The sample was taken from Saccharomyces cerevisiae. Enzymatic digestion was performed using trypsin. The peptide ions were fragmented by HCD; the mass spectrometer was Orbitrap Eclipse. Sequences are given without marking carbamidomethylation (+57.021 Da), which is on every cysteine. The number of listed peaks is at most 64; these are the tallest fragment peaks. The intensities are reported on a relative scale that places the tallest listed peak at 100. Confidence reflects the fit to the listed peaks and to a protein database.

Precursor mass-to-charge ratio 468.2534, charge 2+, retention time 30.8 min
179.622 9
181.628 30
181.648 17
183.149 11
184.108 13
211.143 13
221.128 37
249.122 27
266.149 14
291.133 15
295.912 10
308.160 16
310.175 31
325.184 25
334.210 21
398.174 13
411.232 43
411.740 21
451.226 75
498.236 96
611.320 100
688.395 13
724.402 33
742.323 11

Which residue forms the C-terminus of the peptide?
Lysine [K].

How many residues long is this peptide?
8 residues long.

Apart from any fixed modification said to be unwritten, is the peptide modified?
No, none.

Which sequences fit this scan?
NPLIGMYK (confidence 99%)

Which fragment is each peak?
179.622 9 unassigned
181.628 30 unassigned
181.648 17 unassigned
183.149 11 internal PL-CO
184.108 13 a2
211.143 13 internal PL
221.128 37 unassigned
249.122 27 unassigned
266.149 14 unassigned
291.133 15 unassigned
295.912 10 unassigned
308.160 16 b3-NH3
310.175 31 y2
325.184 25 b3
334.210 21 unassigned
398.174 13 unassigned
411.232 43 y7(2+)
411.740 21 unassigned
451.226 75 unassigned
498.236 96 y4
611.320 100 y5
688.395 13 unassigned
724.402 33 y6
742.323 11 unassigned

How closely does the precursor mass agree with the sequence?
The error is -2.5 ppm relative to the theoretical m/z of 468.2546.

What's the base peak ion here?
The peak at m/z 611.320 belongs to y5, i.e. the last 5 residues (IGMYK), charge 1+.

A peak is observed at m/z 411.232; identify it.
m/z: 411.232 | Ion: y7(2+) | Description: the last 7 residues (PLIGMYK), charge 2+

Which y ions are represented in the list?
y2, y4, y5, y6 and y7.